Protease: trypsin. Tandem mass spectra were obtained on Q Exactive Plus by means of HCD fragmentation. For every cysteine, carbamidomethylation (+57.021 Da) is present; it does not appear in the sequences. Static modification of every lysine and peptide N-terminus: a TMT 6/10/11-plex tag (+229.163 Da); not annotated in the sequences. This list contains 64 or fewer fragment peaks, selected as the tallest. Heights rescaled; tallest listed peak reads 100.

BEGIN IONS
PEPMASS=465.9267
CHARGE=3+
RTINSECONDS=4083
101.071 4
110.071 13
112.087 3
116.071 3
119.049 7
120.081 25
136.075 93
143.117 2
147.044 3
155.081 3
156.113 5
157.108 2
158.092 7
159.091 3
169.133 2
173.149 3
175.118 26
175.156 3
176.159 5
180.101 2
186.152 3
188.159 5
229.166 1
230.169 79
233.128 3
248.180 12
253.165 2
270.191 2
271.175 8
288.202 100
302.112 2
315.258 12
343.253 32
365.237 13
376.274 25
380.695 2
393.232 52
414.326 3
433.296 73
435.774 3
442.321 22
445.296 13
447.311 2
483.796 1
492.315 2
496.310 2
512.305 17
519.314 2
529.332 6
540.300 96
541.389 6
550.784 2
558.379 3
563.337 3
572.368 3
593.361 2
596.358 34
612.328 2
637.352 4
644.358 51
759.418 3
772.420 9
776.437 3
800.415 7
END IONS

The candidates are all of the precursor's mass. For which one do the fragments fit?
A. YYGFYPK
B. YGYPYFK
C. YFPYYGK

C, that is, YFPYYGK. Matched b and y ions per candidate: 2 for A, 2 for B and 8 for C.

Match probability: 0.99
Peaks accounted for: 540.300: b2, 136.075: immonium Y, 230.169: cleaved tag, 433.296: y2, 393.232: b1, 596.358: y3, 120.081: immonium F, 376.274: y1, 512.305: a2, 365.237: a1, 772.420: a4, 800.415: b4, 637.352: b3, 759.418: y4